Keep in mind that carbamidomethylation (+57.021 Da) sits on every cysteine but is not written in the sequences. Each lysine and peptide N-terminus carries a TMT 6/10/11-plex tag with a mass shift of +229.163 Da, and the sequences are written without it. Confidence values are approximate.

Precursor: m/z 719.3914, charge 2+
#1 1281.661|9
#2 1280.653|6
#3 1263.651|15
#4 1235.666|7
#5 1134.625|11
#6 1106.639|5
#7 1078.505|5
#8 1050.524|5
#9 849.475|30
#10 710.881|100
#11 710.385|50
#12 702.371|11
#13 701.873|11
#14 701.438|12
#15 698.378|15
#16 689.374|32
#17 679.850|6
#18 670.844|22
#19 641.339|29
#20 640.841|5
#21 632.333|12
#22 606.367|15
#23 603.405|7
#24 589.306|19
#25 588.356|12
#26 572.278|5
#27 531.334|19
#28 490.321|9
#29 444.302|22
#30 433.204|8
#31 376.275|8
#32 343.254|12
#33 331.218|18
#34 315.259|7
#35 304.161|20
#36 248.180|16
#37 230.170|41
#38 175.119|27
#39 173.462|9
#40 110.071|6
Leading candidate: LFLMDREER
Certainty: 0.99
PTMs: only the fixed ones | Monoisotopic mass: 1436.7649 Da | Share of listed intensity explained: 57% | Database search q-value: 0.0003
Fragment assignments: y1 175.119, intact tag 230.170, y2 304.161, a1 315.259, b1 343.254, y3 433.204, b2 490.321, y4-17 572.278, y4 589.306, b3 603.405, b8(2+) 632.333, prec-18(2+) 710.385, prec-17(2+) 710.881, b5 849.475, y8-17 1078.505, b7 1134.625, a8 1235.666, b8 1263.651

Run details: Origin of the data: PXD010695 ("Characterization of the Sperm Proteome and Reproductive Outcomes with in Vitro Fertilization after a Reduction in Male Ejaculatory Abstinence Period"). The sample comes from Homo sapiens. Sample conditions: material: sperm from semen; clinical group: normal. The peptides result from digestion with trypsin. Run on Orbitrap Fusion, fragmented with HCD.